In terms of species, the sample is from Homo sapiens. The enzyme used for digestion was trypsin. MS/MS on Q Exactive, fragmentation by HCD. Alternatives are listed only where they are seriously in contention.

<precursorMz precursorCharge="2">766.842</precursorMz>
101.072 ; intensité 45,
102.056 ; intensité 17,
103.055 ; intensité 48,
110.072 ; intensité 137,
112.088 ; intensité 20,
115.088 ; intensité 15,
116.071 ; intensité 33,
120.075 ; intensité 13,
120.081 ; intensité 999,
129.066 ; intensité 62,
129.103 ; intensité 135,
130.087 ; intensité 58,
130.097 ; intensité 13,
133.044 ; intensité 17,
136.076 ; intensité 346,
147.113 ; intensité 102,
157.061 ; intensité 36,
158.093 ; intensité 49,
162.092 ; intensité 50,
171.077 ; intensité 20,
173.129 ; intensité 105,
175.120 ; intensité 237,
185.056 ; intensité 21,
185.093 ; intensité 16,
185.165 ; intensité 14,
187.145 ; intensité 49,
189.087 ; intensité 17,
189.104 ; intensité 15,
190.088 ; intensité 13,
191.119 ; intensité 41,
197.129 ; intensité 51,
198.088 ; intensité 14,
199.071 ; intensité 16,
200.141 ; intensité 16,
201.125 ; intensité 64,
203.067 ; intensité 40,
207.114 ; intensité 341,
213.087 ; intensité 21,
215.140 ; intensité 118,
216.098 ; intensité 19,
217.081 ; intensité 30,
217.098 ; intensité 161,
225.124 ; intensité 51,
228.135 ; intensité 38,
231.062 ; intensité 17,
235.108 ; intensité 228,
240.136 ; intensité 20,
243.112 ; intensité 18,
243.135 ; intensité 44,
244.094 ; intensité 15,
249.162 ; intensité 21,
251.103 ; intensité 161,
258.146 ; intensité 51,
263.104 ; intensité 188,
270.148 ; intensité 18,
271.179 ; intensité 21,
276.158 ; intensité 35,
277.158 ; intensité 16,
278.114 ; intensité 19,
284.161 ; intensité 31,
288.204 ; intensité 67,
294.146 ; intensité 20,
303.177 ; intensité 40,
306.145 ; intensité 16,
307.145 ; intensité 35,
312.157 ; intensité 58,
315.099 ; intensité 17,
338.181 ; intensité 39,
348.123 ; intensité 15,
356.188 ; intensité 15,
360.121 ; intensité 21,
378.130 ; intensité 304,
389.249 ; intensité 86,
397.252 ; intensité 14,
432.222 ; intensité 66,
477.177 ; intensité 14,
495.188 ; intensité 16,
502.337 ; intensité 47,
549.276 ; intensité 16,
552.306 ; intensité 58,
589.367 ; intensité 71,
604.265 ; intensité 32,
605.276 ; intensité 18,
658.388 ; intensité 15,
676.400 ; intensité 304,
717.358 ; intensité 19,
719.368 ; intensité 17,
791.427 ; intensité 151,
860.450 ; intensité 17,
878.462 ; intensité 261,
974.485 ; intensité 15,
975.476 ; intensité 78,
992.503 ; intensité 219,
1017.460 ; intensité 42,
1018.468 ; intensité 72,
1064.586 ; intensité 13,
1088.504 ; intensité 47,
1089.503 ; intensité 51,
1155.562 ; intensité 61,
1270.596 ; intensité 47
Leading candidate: FDDYNSDSSLTLR (confidence 90%)
Modifications: none
Monoisotopic mass: 1531.6791 Da
Backbone bonds with an ion: 11 of 12
Protein: Follistatin-related protein 4 (FSTL4, Q6MZW2)
Location: 224-236
Ion assignments:
- R-NH3 immonium, 112.088
- F immonium, 120.081
- Y immonium, 136.076
- y1-NH3, 158.093
- int SL-CO, 173.129
- y1, 175.120
- int SD-H2O, 185.056
- int LT-CO, 187.145
- int LT-H2O, 197.129
- int SL, 201.125
- int SD, 203.067
- int LT, 215.140
- int DD, 231.062
- a2, 235.108
- b2, 263.104
- y2-NH3, 271.179
- int YN, 278.114
- y2, 288.204
- b3-H2O, 360.121
- b3, 378.130
- y3, 389.249
- y4, 502.337
- y5, 589.367
- y6-H2O, 658.388
- y6, 676.400
- y7, 791.427
- y8-H2O, 860.450
- y8, 878.462
- y9-H2O, 974.485
- y9-NH3, 975.476
- y9, 992.503
- y10, 1155.562
- y11, 1270.596